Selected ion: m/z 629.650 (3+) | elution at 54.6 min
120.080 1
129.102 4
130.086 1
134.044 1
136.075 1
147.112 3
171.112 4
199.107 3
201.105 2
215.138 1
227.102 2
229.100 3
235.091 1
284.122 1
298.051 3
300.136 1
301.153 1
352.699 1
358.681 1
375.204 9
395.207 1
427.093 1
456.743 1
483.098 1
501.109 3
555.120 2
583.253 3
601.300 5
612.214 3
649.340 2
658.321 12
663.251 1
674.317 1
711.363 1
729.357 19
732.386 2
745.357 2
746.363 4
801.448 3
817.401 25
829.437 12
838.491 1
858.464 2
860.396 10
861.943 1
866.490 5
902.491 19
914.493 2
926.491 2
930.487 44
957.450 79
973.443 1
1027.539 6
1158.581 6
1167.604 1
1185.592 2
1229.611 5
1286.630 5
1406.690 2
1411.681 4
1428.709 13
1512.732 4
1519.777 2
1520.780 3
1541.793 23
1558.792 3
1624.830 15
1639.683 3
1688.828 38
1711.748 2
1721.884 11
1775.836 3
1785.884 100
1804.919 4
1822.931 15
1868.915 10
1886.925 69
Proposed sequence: TPM[Oxidation]LMRALPMAGPEPMK 95%
Modified residues: oxidation on M3; Calculated monoisotopic mass: 1885.9286 Da; Share of listed intensity explained: 84%; Order taken from the database: P13-E14, P15-M16
Assigned peaks:
mz,ion
129.102,y1-H2O
130.086,y1-NH3
147.112,y1
171.112,a2
199.107,b2
201.105,int. PM-CO
227.102,int. PE
229.100,int. PM
284.122,int. GPE
300.136,int. PMA
301.153,y5++
375.204,y3
456.743,b8-H2O++
583.253,int. PMAGPE
601.300,y5
649.340,y12++
658.321,y6
729.357,y7
746.363,b6
817.401,b7
860.396,y8
866.490,b8-CH4SO
902.491,a8
930.487,b8
957.450,y9
1027.539,b9
1158.581,b10
1229.611,b11
1286.630,b12
1411.681,y13-NH3
1428.709,y13
1512.732,b14
1541.793,y14
1624.830,y15-CH4SO
1688.828,y15
1721.884,y16-CH4SO
1785.884,y16
1886.925,p

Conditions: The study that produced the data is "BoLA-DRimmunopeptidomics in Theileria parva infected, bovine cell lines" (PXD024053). organism=Bos taurus. Immunopeptidomics of Theileria parva-infected bovine lymphocyte cell lines with defined BoLA genotypes, to identify parasite peptides presented by BoLA-I and BoLA-DR as candidate T-cell antigens. These runs hold BoLA-DR (ILA-21) eluted peptides from individual cell lines, split into pooled odd and even HPLC fractions. Note that the peptides were measured with no protease digestion.